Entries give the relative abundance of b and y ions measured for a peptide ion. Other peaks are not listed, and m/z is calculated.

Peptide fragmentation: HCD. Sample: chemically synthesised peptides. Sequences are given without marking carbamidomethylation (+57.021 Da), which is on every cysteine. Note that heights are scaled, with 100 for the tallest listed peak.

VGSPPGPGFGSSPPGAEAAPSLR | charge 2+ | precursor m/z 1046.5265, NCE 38
1065.569: 100 y11
924.966: 81 y20 2+
1296.654: 50 y14
472.288: 39 y4
614.362: 35 y6
1152.601: 33 y12
968.516: 30 y10
876.439: 29 y19 2+
1751.871: 25 y19
175.119: 25 y1
1239.633: 21 y13
157.097: 19 b2
1654.818: 19 y18
1597.797: 16 y17
543.325: 13 y5
533.288: 13 y11 2+
1443.723: 11 y15
1500.744: 11 y16
799.402: 9 y17 2+
814.442: 8 y8
871.463: 6 y9
244.129: 6 b3
827.913: 6 y18 2+

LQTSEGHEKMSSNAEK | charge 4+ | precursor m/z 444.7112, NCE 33
717.320: 100 y13 2+
609.283: 80 y11 2+
673.804: 56 y12 2+
512.232: 55 y14 3+
512.242: 55 y9 2+
635.299: 47 y6
147.113: 41 y1
242.150: 35 b2
766.340: 34 y7
478.549: 31 y13 3+
548.267: 24 y5
580.772: 22 y10 2+
406.524: 21 y11 3+
543.911: 18 b15 3+
347.193: 16 y3
276.155: 15 y2
767.844: 15 y14 2+
461.235: 13 y4
1023.478: 12 y9
894.435: 11 y8
387.517: 11 y10 3+
447.721: 8 y8 2+
383.674: 8 y7 2+

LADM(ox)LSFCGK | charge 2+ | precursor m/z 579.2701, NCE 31
185.128: 100 b2
711.349: 40 y6
973.412: 37 y8
147.113: 30 y1
1044.449: 20 y9
364.165: 19 y3
300.155: 15 b3
511.233: 14 y4
204.134: 13 y2
858.385: 10 y7
447.191: 10 b4
487.210: 7 y8 2+
794.375: 7 b7
429.696: 5 y7 2+
560.275: 4 b5
522.728: 4 y9 2+

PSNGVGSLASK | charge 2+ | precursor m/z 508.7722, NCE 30
919.484: 100 y10
832.452: 80 y9
562.320: 62 y6
185.092: 61 b2
147.113: 46 y1
718.409: 40 y8
234.145: 31 y2
356.156: 21 b4
661.388: 19 y7
455.225: 18 b5
299.135: 17 b3
305.182: 14 y3
870.432: 8 b10
418.266: 6 y4
599.278: 6 b7
712.362: 5 b8

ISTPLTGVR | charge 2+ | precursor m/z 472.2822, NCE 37
642.393: 100 y6
432.257: 66 y4
545.341: 43 y5
830.473: 34 y8
321.700: 26 y6 2+
175.119: 17 y1
743.441: 17 y7
331.209: 14 y3
201.123: 10 b2
372.224: 2 y7 2+
274.187: 2 y2
399.224: 1 b4
769.445: 1 b8
273.174: 1 y5 2+

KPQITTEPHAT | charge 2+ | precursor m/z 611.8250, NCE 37
798.436: 100 b7
425.214: 67 y4
895.488: 42 b8
516.777: 35 b9 2+
226.155: 27 b2
328.156: 23 y6 2+
328.162: 23 y3
756.352: 18 y7
869.436: 17 y8
354.214: 13 b3
669.393: 12 b6
467.298: 11 b4
1094.548: 10 y10
547.777: 9 y10 2+
655.305: 8 y6
552.296: 6 b10 2+
568.345: 5 b5
399.721: 5 b7 2+
997.495: 5 y9
1032.547: 4 b9
554.257: 4 y5
191.103: 4 y2
448.248: 3 b8 2+
120.066: 2 y1

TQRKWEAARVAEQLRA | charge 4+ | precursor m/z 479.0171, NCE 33
607.336: 100 y11 2+
542.815: 87 y10 2+
604.671: 56 y15 3+
507.296: 27 y9 2+
561.985: 26 y14 3+
700.376: 25 y12 2+
700.389: 25 b5
514.310: 19 b4
350.698: 14 b5 2+
415.219: 8 b6 2+
556.637: 7 b14 3+
616.341: 6 y5
786.447: 6 y7
471.778: 5 y8 2+
687.378: 5 y6
230.114: 4 b2
450.738: 4 b7 2+
376.540: 4 b9 3+
386.215: 3 b3
486.257: 3 b8 2+
467.253: 3 y12 3+
764.423: 3 y13 2+
509.951: 3 y13 3+
257.658: 2 b4 2+

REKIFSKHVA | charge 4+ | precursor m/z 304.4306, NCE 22
414.246: 100 b3
344.692: 77 y6 2+
401.235: 48 y7 2+
375.889: 48 b9 3+
286.151: 42 b2
342.866: 30 b8 3+
445.266: 26 b7 2+
541.309: 26 y5
264.169: 23 b4 2+
189.123: 23 y2
267.825: 21 y7 3+
688.378: 21 y6
513.796: 19 b8 2+
889.525: 15 b7
326.182: 15 y3
527.330: 14 b4

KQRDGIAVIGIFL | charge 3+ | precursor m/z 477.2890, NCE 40
132.102: 100 y1
1038.605: 88 b10
279.170: 75 y2
434.754: 65 b8 2+
385.219: 43 b7 2+
868.500: 42 b8
769.432: 37 b7
519.806: 28 b10 2+
449.276: 11 y4
562.360: 9 y5
698.394: 8 b6
491.296: 8 b9 2+
349.701: 5 b6 2+
528.289: 5 b4
413.262: 4 b3
981.584: 4 b9
1151.690: 4 b11
585.310: 3 b5

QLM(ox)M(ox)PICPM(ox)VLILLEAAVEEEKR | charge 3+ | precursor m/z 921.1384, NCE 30
1060.527: 100 y9
1173.611: 78 y10
1286.695: 66 y11
931.484: 66 y8
860.447: 54 y7
1113.597: 40 y19 2+
789.410: 39 y6
906.388: 35 b7
389.185: 30 b3
1399.779: 28 y12
746.358: 26 b6
175.119: 24 y1
690.342: 22 y5
1008.529: 21 y17 2+
561.299: 20 y4
536.221: 20 b4
303.214: 19 y2
242.150: 17 b2

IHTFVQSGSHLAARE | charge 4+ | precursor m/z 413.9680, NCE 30
464.236: 100 y9 2+
446.236: 88 y4
559.320: 72 y5
251.150: 50 b2
499.266: 45 b4
348.693: 43 y6 2+
352.198: 39 b3
420.720: 30 y8 2+
148.060: 24 y1
598.335: 22 b5
375.199: 20 y3
392.209: 14 y7 2+
696.379: 11 y6
840.432: 6 y8
528.265: 6 y10 2+
304.162: 5 y2
783.411: 4 y7
927.464: 3 y9
299.671: 2 b5 2+
188.103: 1 y3 2+

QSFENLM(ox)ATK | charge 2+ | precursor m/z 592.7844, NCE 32
693.360: 100 y6
147.113: 73 y1
822.403: 71 y7
466.233: 70 y4
319.198: 59 y3
579.317: 55 y5
969.471: 55 y8
216.098: 48 b2
248.160: 43 y2
1056.503: 22 y9
719.336: 19 b6
485.239: 13 y8 2+
363.166: 10 b3

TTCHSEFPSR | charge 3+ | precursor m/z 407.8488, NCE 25
359.204: 100 y3
560.746: 81 y9 2+
510.222: 79 y8 2+
506.272: 31 y4
430.206: 28 y7 2+
722.347: 26 y6
180.106: 20 y3 2+
203.103: 15 b2
716.267: 15 b6
859.406: 11 y7
262.151: 9 y2
635.315: 9 y5
253.640: 7 y4 2+
358.637: 6 b6 2+
175.119: 4 y1